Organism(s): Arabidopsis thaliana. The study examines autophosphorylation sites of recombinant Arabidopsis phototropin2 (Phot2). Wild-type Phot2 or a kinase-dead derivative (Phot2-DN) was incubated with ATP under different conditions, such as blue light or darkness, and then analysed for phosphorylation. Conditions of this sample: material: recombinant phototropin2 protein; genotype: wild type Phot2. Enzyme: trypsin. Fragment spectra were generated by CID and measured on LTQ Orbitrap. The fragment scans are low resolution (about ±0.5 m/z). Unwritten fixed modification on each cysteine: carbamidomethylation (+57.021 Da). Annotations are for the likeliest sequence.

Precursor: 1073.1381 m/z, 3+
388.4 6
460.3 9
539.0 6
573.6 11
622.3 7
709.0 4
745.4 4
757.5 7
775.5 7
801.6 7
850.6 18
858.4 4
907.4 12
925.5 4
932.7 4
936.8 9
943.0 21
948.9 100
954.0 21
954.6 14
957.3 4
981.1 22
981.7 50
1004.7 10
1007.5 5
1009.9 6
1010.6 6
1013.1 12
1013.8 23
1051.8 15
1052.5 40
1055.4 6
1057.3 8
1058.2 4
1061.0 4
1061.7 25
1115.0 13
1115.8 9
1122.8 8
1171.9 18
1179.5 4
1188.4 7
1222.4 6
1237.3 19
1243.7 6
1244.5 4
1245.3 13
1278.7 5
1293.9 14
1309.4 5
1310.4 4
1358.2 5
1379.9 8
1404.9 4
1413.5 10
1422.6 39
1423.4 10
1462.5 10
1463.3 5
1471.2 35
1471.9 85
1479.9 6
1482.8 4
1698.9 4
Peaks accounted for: y3 +RER at 460.3; y6 +LSD at 775.5; y6++ at 388.4; y9 +S[Phospho]WD at 1243.7; y9++ at 622.3; y13++ at 850.6; y18++ at 1115.0; y19++ +L at 1171.9; y20++ +M at 1237.3; y21++ +L at 1293.9; y22++ +E at 1358.2; y23++ +E at 1422.6; y24++ +P at 1471.2; y24+++ at 981.1; b6 at 745.4; b20++ at 1222.4; b21++ +L at 1278.7; b23++ +SD at 1379.9; y9-H3PO4++ at 573.6; y13-H3PO4++ at 801.6; y19-H3PO4++ at 1122.8; y22-H3PO4++ at 1309.4; y23-H2O+++ at 943.0; b19-H3PO4++ at 1115.8; y14++ or y15-H3PO4++ at 907.4; y23+++ or y24-H3PO4+++ at 948.9; y24-H2O++ or y24-NH3++ at 1462.5; y9 M+1 at 1244.5
Peptide: M[Oxidation]EPEELMLSTEVIGQRDS[Phospho]WDLSDRER, probability 85% / something else, probability 15%
Theoretical neutral mass: 3216.4105 Da; Precursor error: -5.6 ppm; Backbone bonds with an ion: 12 of 25; Measured neutral mass: 3216.392 Da; Order not shown by the fragments: M1-E2, S9-I13, G14-D17, S18-D20, S22-D23, R24-R26